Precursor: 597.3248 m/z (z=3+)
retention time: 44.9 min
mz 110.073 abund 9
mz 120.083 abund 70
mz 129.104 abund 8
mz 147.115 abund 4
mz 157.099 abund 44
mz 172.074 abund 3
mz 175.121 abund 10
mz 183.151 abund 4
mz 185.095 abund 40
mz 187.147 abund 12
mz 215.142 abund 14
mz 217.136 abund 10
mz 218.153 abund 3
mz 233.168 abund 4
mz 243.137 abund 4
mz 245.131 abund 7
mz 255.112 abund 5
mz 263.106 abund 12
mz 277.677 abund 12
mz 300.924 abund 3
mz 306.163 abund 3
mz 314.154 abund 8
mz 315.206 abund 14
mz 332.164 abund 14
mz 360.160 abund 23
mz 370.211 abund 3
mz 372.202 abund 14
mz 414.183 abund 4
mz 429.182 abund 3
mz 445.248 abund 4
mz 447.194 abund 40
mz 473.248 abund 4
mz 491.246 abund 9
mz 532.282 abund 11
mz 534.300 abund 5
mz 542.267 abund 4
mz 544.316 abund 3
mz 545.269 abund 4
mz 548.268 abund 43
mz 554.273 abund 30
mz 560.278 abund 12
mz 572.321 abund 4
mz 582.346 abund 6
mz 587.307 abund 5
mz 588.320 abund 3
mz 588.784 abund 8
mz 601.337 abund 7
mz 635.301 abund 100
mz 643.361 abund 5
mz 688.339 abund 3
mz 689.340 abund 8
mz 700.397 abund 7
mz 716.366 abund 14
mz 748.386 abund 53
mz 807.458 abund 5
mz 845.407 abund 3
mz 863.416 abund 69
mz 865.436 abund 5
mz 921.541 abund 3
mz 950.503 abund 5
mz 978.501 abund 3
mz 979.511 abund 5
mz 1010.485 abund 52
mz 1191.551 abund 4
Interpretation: ITKEDILNFN[+0.9840]GSAAPAK [0.95]
Modified residues: deamidation on N10; Matched intensity: 18%; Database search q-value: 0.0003; From protein: Dihydrolipoamide acetyltransferase component of pyruvate dehydrogenase complex (RAK27_16750, A0AAW9K7Y3); Location: 261-277
Labelled peaks:
mz 110.073 abund 9 (none)
mz 120.083 abund 70 (Imm-F)
mz 129.104 abund 8 (y1-H2O+)
mz 147.115 abund 4 (y1+)
mz 157.099 abund 44 (none)
mz 172.074 abund 3 (none)
mz 175.121 abund 10 (none)
mz 183.151 abund 4 (none)
mz 185.095 abund 40 (none)
mz 187.147 abund 12 (a2+)
mz 215.142 abund 14 (b2+)
mz 217.136 abund 10 (none)
mz 218.153 abund 3 (y2+)
mz 233.168 abund 4 (none)
mz 243.137 abund 4 (none)
mz 245.131 abund 7 (none)
mz 255.112 abund 5 (none)
mz 263.106 abund 12 (none)
mz 277.677 abund 12 (none)
mz 300.924 abund 3 (none)
mz 306.163 abund 3 (none)
mz 314.154 abund 8 (none)
mz 315.206 abund 14 (y3+)
mz 332.164 abund 14 (none)
mz 360.160 abund 23 (none)
mz 370.211 abund 3 (none)
mz 372.202 abund 14 (none)
mz 414.183 abund 4 (none)
mz 429.182 abund 3 (none)
mz 445.248 abund 4 (none)
mz 447.194 abund 40 (none)
mz 473.248 abund 4 (none)
mz 491.246 abund 9 (none)
mz 532.282 abund 11 (none)
mz 534.300 abund 5 (none)
mz 542.267 abund 4 (none)
mz 544.316 abund 3 (y6+)
mz 545.269 abund 4 (none)
mz 548.268 abund 43 (none)
mz 554.273 abund 30 (none)
mz 560.278 abund 12 (none)
mz 572.321 abund 4 (none)
mz 582.346 abund 6 (none)
mz 587.307 abund 5 (b5+)
mz 588.320 abund 3 (none)
mz 588.784 abund 8 (none)
mz 601.337 abund 7 (y7+)
mz 635.301 abund 100 (none)
mz 643.361 abund 5 (none)
mz 688.339 abund 3 (none)
mz 689.340 abund 8 (none)
mz 700.397 abund 7 (b6+)
mz 716.366 abund 14 (y8+)
mz 748.386 abund 53 (none)
mz 807.458 abund 5 (none)
mz 845.407 abund 3 (none)
mz 863.416 abund 69 (none)
mz 865.436 abund 5 (none)
mz 921.541 abund 3 (none)
mz 950.503 abund 5 (none)
mz 978.501 abund 3 (none)
mz 979.511 abund 5 (none)
mz 1010.485 abund 52 (none)
mz 1191.551 abund 4 (none)

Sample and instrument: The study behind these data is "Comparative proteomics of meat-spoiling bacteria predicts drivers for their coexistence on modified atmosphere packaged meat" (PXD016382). The sample: material: bacterial cells; medium: meat simulation medium; time: exponential growth phase. Proteins were digested with trypsin. Spectra were recorded on Q Exactive HF-X using HCD fragmentation.